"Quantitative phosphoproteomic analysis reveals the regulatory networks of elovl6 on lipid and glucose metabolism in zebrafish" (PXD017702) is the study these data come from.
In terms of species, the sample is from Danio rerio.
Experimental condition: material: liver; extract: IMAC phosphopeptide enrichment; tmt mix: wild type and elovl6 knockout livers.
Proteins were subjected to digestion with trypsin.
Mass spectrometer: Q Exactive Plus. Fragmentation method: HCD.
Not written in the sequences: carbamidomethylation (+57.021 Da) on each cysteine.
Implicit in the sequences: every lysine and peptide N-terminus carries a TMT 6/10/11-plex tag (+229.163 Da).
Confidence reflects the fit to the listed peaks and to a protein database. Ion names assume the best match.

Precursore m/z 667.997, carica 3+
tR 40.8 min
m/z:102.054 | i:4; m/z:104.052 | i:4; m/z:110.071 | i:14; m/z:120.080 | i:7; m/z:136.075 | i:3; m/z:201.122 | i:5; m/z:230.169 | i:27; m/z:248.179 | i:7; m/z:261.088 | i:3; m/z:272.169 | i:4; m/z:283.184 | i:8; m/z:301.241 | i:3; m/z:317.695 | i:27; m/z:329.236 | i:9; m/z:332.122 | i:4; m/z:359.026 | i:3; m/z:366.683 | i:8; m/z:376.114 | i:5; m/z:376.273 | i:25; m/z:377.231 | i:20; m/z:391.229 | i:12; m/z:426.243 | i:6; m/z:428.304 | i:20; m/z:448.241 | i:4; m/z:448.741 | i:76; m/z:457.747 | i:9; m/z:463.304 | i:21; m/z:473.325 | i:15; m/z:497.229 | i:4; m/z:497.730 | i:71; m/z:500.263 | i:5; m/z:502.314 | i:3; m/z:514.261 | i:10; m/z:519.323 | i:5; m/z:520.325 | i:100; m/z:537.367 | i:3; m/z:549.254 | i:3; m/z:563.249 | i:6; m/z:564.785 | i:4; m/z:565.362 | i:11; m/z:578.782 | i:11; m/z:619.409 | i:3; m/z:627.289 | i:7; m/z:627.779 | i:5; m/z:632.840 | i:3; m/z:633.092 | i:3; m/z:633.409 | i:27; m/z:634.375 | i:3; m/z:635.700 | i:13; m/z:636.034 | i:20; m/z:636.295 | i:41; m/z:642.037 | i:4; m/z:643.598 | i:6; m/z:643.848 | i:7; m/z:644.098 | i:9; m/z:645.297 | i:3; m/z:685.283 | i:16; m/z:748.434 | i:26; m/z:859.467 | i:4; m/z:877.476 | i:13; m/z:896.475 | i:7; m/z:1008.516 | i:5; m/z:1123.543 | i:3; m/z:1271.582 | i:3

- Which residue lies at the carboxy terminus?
  Lysine (K).

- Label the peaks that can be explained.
  - Imm-E, 102.054
- Imm-M, 104.052
- Imm-H, 110.071
- Imm-F, 120.080
- intact tag, 230.169
- int(ME), 261.088
- b3²⁺, 283.184
- a1, 301.241
- b4-H3PO4²⁺, 317.695
- b1, 329.236
- b4²⁺, 366.683
- int(DME), 376.114
- y1, 376.273
- b5-H3PO4²⁺, 391.229
- b2, 428.304
- b6-H3PO4²⁺, 448.741
- y2, 463.304
- b6²⁺, 497.730
- y3-H2O, 502.314
- b7-H3PO4²⁺, 514.261
- y3, 520.325
- a3, 537.367
- b7²⁺, 563.249
- b3, 565.362
- b8-H3PO4²⁺, 578.782
- y9-NH3²⁺, 627.289
- y4, 633.409
- b9-H3PO4²⁺, 636.295
- b9²⁺, 685.283
- y5, 748.434
- y6-H2O, 859.467
- y6, 877.476
- b6-H3PO4, 896.475
- y7, 1008.516
- y8, 1123.543
- b9-H3PO4, 1271.582

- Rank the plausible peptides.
  VVHS(+79.97)FDMEDIGSK (0.99)

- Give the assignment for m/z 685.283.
  Ion b9²⁺ is the peak at m/z 685.283: the first 9 residues (VVHSFDMED), charge 2+.

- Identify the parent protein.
  Uncharacterized protein LOC541492 (zgc:110843, Q58EB0), residues 69 to 81.